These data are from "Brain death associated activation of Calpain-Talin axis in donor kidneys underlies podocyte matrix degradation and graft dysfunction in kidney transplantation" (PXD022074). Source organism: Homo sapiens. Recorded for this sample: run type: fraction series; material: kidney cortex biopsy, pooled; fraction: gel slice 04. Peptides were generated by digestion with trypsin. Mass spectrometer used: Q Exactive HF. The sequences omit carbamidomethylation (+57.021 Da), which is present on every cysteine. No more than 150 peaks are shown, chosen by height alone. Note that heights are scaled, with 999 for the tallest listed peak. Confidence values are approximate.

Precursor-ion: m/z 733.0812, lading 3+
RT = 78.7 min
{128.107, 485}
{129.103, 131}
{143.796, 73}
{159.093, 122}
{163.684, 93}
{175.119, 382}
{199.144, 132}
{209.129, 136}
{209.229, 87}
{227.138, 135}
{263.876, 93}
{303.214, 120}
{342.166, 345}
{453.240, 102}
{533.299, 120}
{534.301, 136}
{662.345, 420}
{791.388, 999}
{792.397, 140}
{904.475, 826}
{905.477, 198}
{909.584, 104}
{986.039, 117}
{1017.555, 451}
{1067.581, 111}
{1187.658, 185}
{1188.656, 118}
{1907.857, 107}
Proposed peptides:
1. [Acetyl]-LADLKQLWGLLIEETEKR (confidence 0.85)
PTMs: acetylation on the N-terminus; Share of listed intensity explained: 88%; Cleavages seen: 11 of 17; Protein: Spectrin beta chain, non-erythrocytic 1 (SPTBN1, Q01082); Location: 1567-1584; Organism: Homo sapiens; Observed mass: 2196.222 Da; Order not shown by the fragments: L1-A2, L4-W8, T15-E16
Peak identities:
  791.39 y6
  904.48 y7
  128.11 a1
  1017.56 y8
  662.35 y5
  175.12 y1
  342.17 b3
  905.48 y7 13C
  1187.66 y10
  792.40 y6 13C
  534.30 b9^2
  209.13 b2-18
  227.14 b2
  199.14 a2
  159.09 imm W
  303.21 y2
  533.30 y4
  1188.66 y10 13C
  986.04 y16^2
  1067.58 b9